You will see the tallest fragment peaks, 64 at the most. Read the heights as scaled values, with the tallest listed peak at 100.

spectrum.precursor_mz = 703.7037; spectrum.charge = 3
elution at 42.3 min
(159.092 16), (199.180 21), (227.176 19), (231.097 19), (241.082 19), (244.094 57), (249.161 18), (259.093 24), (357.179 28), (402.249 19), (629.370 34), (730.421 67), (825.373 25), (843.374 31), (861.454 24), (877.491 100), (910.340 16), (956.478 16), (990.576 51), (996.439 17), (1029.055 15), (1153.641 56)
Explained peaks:
mz,ion
402.249,y3
629.370,y5
730.421,y6
877.491,y7
990.576,y8
1153.641,y9
259.093,b2
843.374,b7
241.082,b2-H2O
231.097,a2
244.094,int(EN)
357.179,int(NEI)
Sequence: EEIVENEIYIFTNINIR (99%)
Precursor mass error: +4.9 ppm
Bonds covered: 8 of 16
Order not fixed by the main ion series: I3-E7, N13-I14, N15-R17

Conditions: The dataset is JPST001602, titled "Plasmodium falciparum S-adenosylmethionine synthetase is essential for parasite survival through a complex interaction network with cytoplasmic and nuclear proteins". Sample details: organism: Plasmodium falciparum; strain: NF54; extract: streptavidin pull-down of biotinylated proteins; method: nanoLC-MS/MS Orbitrap Exploris 480 DDA positive mode. Cleavage enzyme: trypsin. Ion dissociation was performed by HCD.